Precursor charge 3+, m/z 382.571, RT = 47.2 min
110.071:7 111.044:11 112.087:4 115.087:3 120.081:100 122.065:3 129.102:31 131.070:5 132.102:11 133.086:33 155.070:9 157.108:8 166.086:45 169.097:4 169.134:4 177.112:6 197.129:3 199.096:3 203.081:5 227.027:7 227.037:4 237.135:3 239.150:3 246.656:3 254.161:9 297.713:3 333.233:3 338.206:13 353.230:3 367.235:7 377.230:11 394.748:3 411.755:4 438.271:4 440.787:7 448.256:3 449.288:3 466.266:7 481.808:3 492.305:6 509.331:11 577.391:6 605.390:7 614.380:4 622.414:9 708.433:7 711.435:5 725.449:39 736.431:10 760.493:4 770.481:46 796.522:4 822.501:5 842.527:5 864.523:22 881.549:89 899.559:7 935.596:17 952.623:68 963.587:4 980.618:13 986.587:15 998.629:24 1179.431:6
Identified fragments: 112.09 Imm-R-17, 120.08 Imm-F, 166.09 y1, 197.13 y3^2, 237.14 b2-17, 246.66 b4-17^2, 254.16 b2, 353.23 b3, 377.23 b6^2, 481.81 b8-18^2, 492.31 b4-17, 509.33 b4, 605.39 b5-17, 622.41 b5, 725.45 PVRLMK internal, 736.43 b6-17, 864.52 b7-17, 881.55 b7, 952.62 a8, 963.59 b8-17, 980.62 b8
Peptide matches:
#1 RPVRLMKVF (very high, 99%)
Modified residues: none
Formula: C53H92N16O10S
Calculated mass: 1144.6903 Da
Intensity explained: 55%
Backbone bonds with an ion: 7 of 8
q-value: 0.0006
Source protein: Glyoxylate reductase/hydroxypyruvate reductase (GRHPR, Q9UBQ7)
Organism: Homo sapiens
Observed mass: 1144.691 Da

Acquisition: Sample from Homo sapiens. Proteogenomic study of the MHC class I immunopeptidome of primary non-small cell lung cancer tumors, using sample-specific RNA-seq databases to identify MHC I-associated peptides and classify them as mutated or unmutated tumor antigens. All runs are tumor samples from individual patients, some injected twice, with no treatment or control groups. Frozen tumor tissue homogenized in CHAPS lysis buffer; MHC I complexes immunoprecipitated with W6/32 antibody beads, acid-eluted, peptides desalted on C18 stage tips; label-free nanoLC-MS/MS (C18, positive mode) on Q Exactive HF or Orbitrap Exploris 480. Conditions of this sample: material: lung tumor tissue; clinical group: non-small cell lung carcinoma; extract: MHC class I immunoprecipitation (W6/32), eluted peptides. The peptides were analyzed without enzymatic digestion.